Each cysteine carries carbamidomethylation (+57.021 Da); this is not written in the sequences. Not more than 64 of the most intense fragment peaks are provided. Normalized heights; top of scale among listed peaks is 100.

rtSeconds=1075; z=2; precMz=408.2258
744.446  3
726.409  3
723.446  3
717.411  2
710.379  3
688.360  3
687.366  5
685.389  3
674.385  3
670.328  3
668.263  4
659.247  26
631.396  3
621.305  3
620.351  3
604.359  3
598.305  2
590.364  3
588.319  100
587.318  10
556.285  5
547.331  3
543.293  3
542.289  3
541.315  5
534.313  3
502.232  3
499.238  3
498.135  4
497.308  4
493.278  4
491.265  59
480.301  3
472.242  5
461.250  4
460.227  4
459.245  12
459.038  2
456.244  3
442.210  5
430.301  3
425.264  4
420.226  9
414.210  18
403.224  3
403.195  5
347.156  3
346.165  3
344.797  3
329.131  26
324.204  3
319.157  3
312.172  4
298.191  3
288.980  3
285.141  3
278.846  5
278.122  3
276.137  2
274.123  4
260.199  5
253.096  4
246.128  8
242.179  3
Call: AGVPACLK - 98%
Mods: only the fixed ones; Chemical formula: C35H62N10O10S; Calculated mass: 814.4371 Da; Precursor mass error: -0.1 ppm; Protein match: Vitamin B12-dependent ribonucleotide reductase (BruAb1_1048, Q57D87); Location: 66-73; Species: Brucella abortus; Residues whose order the peaks leave open: A1-V3, L7-K8
Interpreted peaks: {"260.199": "y2", "329.131": "int PAC", "403.195": "y3-17", "420.226": "y3", "442.210": "int PACL", "491.265": "y4", "588.319": "y5"}

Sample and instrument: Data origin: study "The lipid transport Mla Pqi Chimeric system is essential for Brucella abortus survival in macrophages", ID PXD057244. Derived from Brucella abortus. Sample details: material: cell lysate; extract: Strep-tag affinity pull-down of MpcA (MagStrep XT beads). The digestion used trypsin. The instrument was timsTOF Pro.